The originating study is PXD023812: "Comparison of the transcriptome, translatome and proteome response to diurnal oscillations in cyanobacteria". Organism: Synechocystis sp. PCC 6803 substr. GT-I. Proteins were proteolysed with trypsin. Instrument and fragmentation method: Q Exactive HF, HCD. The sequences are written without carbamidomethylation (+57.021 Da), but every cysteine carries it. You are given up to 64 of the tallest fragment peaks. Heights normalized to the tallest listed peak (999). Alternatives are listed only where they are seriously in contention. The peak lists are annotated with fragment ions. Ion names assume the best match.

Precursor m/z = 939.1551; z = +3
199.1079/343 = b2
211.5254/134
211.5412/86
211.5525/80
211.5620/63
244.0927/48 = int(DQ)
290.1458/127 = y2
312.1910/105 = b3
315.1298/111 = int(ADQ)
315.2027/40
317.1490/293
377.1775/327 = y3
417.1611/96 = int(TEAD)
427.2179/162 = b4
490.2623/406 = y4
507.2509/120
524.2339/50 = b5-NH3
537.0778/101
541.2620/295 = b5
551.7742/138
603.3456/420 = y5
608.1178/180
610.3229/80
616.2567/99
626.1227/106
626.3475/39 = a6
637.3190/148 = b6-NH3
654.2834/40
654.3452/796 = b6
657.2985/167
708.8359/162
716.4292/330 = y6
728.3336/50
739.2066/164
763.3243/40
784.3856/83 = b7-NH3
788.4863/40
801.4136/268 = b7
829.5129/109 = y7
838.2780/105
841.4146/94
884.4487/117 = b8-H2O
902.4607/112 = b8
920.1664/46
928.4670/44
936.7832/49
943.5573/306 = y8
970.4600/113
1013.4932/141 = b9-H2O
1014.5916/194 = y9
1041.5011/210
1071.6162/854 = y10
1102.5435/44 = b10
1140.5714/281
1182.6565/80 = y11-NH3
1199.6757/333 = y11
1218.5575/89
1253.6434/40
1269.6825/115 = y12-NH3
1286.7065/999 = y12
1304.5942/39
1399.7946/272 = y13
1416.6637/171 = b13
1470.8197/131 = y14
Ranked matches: {"[Delta:H(2)C(2)]-TALDNLFTEADQAISQGANLIILSDR": "moderate"}
Precursor neutral mass: 2814.443 Da